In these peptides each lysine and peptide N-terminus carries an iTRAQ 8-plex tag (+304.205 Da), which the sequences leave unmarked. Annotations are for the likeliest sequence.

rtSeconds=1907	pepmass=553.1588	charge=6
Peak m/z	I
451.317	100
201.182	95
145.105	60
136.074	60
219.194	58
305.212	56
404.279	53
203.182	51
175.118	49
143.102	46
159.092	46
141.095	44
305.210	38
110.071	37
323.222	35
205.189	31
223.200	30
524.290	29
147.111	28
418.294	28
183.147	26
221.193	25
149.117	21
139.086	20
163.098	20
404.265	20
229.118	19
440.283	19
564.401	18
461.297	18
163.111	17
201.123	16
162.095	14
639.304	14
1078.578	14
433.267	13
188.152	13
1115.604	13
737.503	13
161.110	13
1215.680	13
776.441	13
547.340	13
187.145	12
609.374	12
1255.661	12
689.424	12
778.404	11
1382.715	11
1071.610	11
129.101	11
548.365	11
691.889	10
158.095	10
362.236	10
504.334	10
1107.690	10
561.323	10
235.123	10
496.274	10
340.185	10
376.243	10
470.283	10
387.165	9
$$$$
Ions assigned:
175.118: y1
524.290: y4
639.304: y5
1071.610: y6
691.889: y9++
404.279: b1
689.424: b4
776.441: b5
1115.604: b8
158.095: y1-NH3
136.074: immonium Y
305.212: intact tag
Matches:
- VLDGSPIEVTLAKPVDKDSYVR - 0.90
PTMs: only the fixed ones
Molecular formula: C128[13C]21H249N36[15N]3O44
Monoisotopic mass: 3312.9061 Da
Error: +0.9 ppm
Matched intensity: 21%
Cleavages seen: 9 of 21
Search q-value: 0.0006
From protein: RRM domain-containing protein (A1CF, A0ABI7WDC1)
Species: Felis catus
Residues the ladder does not order: L2-G4, P6-E8, V9-K13, P14-D16, S19-V21

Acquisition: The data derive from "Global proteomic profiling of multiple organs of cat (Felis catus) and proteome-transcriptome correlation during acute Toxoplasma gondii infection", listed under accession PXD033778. The sample comes from Felis catus. Sample details: time: 7 days post-infection. Cleaved with trypsin. MS/MS acquired on TripleTOF 5600.